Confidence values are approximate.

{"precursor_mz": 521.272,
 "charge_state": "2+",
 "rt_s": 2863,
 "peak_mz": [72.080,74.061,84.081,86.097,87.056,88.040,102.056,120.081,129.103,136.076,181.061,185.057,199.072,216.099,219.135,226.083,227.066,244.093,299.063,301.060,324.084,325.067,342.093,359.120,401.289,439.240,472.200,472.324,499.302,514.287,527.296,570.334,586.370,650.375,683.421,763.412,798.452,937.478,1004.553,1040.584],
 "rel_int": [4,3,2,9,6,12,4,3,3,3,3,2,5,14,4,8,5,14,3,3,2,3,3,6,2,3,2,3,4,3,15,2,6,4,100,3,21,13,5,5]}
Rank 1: NEDPNARII
Match probability: 0.60
Alternative assignments: NEDPNARLI, 0.40
Precursor neutral mass: 1040.529 Da
Identified fragments under the best match:
86.10: Imm-L/I
87.06: a(1)
88.04: Imm-D
102.06: Imm-E
216.10: a(2)
226.08: b(2)-H2O
227.07: b(2)-NH3
244.09: b(2)
342.09: b(3)-NH3
359.12: b(3)
401.29: y(3)
439.24: int(PNAR)
472.32: y(4)
586.37: y(5)
683.42: y(6)
798.45: y(7)

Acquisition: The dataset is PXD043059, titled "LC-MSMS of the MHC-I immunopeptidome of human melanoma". The material is from Homo sapiens. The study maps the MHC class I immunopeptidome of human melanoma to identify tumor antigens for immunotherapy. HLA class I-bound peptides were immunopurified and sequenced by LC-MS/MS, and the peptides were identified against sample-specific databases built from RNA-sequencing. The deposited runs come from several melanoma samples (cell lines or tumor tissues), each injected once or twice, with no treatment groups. Enzyme field: none; sample not digested. Note that the instrument was orbitrap.